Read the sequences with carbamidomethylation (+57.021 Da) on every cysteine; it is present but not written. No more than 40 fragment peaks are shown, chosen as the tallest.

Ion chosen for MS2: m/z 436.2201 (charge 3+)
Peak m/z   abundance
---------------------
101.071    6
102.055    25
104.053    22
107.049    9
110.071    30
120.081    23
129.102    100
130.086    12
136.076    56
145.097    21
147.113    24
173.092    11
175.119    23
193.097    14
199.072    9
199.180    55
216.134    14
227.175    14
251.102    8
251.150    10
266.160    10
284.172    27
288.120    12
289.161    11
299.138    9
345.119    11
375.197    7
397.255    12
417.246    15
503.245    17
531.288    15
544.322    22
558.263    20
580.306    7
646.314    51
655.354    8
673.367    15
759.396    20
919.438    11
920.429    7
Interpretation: SKTADMEFLHK, 0.99
Elemental formula: C57H91N15O18S
Theoretical neutral mass: 1305.6387 Da
Error: -0.2 ppm
Intensity explained: 49%
Bond coverage: 8 of 10
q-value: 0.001
Measured neutral mass: 1305.638 Da
Cleavage: one end was not made by the enzyme
Order not fixed by the main ion series: S1-K2, T3-A4
Peak identities:
Imm-E: 102.055
Imm-M: 104.053
Imm-H: 110.071
Imm-F: 120.081
y1-H2O: 129.102
y1-NH3: 130.086
y1: 147.113
b2: 216.134
y2-H2O: 266.160
y2: 284.172
internal TAD: 288.120
y3: 397.255
b5: 503.245
y4: 544.322
y5-H2O: 655.354
y5: 673.367
y7: 919.438

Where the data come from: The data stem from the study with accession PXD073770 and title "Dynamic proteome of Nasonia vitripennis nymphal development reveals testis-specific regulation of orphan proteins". The origin of the sample is Nasonia vitripennis. Digestion was done with trypsin. Note that the instrument was Q Exactive HF.